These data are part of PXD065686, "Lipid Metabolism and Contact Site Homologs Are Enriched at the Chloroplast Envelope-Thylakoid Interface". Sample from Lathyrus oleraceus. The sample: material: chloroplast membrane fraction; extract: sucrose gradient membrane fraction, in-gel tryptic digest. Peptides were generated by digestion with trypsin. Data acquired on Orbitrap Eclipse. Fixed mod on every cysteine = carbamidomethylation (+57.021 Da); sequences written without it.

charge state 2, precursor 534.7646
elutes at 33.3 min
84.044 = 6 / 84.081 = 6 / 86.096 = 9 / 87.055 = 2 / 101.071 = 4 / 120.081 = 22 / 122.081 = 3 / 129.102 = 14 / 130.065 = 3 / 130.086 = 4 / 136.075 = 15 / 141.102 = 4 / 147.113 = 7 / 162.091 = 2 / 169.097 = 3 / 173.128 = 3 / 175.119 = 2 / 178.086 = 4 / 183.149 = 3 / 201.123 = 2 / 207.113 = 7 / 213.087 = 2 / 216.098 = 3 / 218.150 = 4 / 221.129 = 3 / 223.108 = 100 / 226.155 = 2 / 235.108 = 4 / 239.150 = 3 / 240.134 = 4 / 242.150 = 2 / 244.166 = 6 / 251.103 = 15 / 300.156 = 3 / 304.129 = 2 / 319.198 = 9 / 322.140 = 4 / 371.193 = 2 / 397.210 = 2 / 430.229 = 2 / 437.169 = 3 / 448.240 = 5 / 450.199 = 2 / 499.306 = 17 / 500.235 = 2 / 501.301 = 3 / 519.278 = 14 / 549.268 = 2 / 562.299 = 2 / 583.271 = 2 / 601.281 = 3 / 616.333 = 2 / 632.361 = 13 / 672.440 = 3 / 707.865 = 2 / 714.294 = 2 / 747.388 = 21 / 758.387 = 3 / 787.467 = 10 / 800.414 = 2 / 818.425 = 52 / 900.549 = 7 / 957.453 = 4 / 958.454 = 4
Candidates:
1. SYADIAETAK (prob. 99%)
Modified residues: none | Chemical formula: C46H73N11O18 | Mass error: +1.1 ppm | Share of listed intensity explained: 66% | Protein's organism: Pisum sativum | Neutral mass: 1067.515 Da
Peak labels:
- 147.113: y1 +K
- 218.150: y2 +A
- 319.198: y3 +T
- 448.240: y4 +E
- 519.278: y5 +A
- 632.361: y6 +I
- 747.388: y7 +D
- 818.425: y8 +A
- 251.103: b2 +SY
- 322.140: b3 +A
- 437.169: b4 +D
- 129.102: y1-H2O
- 130.086: y1-NH3
- 201.123: y2-NH3
- 430.229: y4-H2O
- 800.414: y8-H2O
- 304.129: b3-H2O
- 223.108: a2
- 300.156: int. ADI
- 371.193: int. ADIA
- 84.044: imm(E-H2O)
- 84.081: imm(K-NH3)
- 86.096: imm(L/I)
- 136.075: imm(Y)
Likely interfering peptide: FSSQVATSIQKPDEDEKPK, charge 4, m/z 534.27; its peaks: b2 235.108, y2 244.166, b4 450.199, y4 501.301, b5 549.268, y5 616.333, y8 957.453